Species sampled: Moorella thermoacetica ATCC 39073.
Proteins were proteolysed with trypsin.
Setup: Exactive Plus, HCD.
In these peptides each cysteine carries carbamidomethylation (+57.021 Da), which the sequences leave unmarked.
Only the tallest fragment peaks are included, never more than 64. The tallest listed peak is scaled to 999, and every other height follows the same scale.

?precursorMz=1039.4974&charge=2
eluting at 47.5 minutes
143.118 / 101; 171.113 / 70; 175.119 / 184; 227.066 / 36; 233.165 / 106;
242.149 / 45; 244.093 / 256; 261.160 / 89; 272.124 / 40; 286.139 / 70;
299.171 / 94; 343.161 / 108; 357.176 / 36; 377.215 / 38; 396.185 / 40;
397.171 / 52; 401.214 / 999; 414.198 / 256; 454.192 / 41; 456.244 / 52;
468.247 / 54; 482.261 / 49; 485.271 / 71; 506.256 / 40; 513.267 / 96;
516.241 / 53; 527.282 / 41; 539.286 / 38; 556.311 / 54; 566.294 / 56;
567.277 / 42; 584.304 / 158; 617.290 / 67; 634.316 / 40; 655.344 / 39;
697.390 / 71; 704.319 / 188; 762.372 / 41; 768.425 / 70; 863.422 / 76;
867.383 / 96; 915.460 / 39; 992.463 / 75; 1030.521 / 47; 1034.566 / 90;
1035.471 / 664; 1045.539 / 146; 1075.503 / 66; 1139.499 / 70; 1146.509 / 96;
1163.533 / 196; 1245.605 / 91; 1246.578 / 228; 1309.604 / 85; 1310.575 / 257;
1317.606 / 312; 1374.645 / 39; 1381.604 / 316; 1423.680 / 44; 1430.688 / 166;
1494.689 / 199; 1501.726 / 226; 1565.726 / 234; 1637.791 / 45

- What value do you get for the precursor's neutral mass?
  In daltons, 2076.980, from (m/z − 1.00728) × 2.

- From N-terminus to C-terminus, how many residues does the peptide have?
  19 residues in total.

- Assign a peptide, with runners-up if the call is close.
  GIQDVALAM(ox)QPAYSTDPER
Match confidence: 99%

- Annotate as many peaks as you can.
  175.119,y1
401.214,y3
516.241,y4
617.290,y5
704.319,y6
867.383,y7
1035.471,y9
1163.533,y10
1310.575,y11
1381.604,y12
1494.689,y13
1565.726,y14
171.113,b2
299.171,b3
414.198,b4
513.267,b5
584.304,b6
697.390,b7
768.425,b8
915.460,b9
1146.509,y10-NH3
1246.578,y11-CH4SO
1317.606,y12-CH4SO
1430.688,y13-CH4SO
1501.726,y14-CH4SO
396.185,b4-H2O
397.171,b4-NH3
566.294,b6-H2O
567.277,b6-NH3
143.118,a2
485.271,a5
556.311,a6
242.149,IQ internal
244.093,QD internal
286.139,DVA internal
343.161,QDV internal
357.176,IQD internal
456.244,IQDV internal
Probable second peptide in the scan: IFYDTEGLM(ox)ETQQETTR [z=2] - b2 261.160, y3 377.215, y4 506.256, y5 634.316, y6 762.372, y7 863.422, y8 992.463, y9 1139.499, y11 1309.604